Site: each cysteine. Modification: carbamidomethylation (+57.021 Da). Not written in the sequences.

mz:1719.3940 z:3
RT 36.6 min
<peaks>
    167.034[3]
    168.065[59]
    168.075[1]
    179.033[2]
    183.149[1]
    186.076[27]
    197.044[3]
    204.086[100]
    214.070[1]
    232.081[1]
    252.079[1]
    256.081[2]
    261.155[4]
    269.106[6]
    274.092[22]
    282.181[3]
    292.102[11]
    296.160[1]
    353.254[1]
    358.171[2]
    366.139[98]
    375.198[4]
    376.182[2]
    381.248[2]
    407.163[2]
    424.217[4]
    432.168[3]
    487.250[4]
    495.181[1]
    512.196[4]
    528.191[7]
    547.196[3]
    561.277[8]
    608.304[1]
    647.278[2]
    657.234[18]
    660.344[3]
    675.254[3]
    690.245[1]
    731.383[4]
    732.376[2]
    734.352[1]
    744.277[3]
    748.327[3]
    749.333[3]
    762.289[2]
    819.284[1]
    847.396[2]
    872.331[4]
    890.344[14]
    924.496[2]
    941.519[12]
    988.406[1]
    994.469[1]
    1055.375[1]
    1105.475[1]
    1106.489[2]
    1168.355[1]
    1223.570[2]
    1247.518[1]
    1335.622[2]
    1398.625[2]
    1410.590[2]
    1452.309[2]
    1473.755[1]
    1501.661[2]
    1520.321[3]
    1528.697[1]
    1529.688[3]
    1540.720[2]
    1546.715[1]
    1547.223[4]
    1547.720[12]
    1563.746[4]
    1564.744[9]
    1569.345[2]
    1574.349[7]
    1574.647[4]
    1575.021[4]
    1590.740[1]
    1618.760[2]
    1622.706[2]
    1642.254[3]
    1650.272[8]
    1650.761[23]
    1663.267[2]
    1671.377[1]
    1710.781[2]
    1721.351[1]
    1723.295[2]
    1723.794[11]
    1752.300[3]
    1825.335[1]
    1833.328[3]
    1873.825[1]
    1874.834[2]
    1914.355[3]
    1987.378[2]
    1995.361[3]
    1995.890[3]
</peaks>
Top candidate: MHYDQSQPPYYN[+2059.7349]VTAM[+15.9949]NVPIAVWNGGK
Chance of being right: 0.90
Intensity explained: 73%
Bonds covered: 14 of 26
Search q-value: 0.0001
Measured neutral mass: 5155.160 Da
Order taken from the database: M1-H2, P8-Y10, Y11-V13, T14-V18, P19-I20, G25-K27
Matched peaks:
mz,ion
168.065,HexNAc-2H2O
186.076,HexNAc-H2O
204.086,HexNAc
261.155,y3
269.106,b2
274.092,NeuAc-H2O
282.181,internal-PIA
292.102,NeuAc
358.171,y4-NH3
366.139,HexHexNAc
375.198,y4
381.248,internal-VPIA
432.168,b3
512.196,HexHexNAcFuc
528.191,Hex2HexNAc
547.196,b4
561.277,y5
657.234,HexHexNAcNeuAc
660.344,y6
675.254,b5
731.383,y7
734.352,internal-PPYYNV
744.277,b6-H2O
762.289,b6
872.331,b7-H2O
890.344,b7
924.496,y9-NH3
941.519,y9
1247.518,b10
1473.755,y14
1650.272,Y1++
1650.761,Y1++ 13C
1723.295,Y1+Fuc++

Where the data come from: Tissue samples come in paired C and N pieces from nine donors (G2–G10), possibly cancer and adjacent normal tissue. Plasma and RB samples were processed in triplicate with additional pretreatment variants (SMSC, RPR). Digested with trypsin. Spectra were acquired by HCD fragmentation.